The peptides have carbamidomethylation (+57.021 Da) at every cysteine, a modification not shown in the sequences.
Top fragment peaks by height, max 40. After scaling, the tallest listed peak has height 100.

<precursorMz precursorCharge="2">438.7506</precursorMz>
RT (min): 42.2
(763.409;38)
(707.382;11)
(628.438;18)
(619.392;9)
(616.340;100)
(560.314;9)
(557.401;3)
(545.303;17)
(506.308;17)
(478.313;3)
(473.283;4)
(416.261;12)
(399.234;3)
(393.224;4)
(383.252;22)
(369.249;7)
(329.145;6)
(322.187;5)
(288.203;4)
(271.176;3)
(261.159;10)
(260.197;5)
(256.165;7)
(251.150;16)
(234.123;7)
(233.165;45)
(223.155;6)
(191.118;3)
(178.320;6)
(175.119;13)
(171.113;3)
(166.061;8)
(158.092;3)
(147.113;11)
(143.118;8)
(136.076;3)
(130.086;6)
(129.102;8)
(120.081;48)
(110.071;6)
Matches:
#1 LFAEQIR (about even, 50%)
#2 IFAEQIR (about even, 50%)
These differ only by I and L, which have the same mass.
Precursor neutral mass: 875.487 Da
Fragment annotation (best match):
immonium F	120.081
y1-NH3	158.092
y1	175.119
a2	233.165
b2	261.159
y2-NH3	271.176
y2	288.203
internal-AEQ	329.145
y3-NH3	399.234
y3	416.261
y4	545.303
y5	616.340
y6	763.409

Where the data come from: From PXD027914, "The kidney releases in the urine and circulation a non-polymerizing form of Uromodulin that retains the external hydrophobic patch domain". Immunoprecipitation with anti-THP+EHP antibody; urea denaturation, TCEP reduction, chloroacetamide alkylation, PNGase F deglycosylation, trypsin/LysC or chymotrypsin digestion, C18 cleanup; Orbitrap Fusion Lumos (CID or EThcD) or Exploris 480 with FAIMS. enzyme=trypsin. Fragmentation was done with HCD.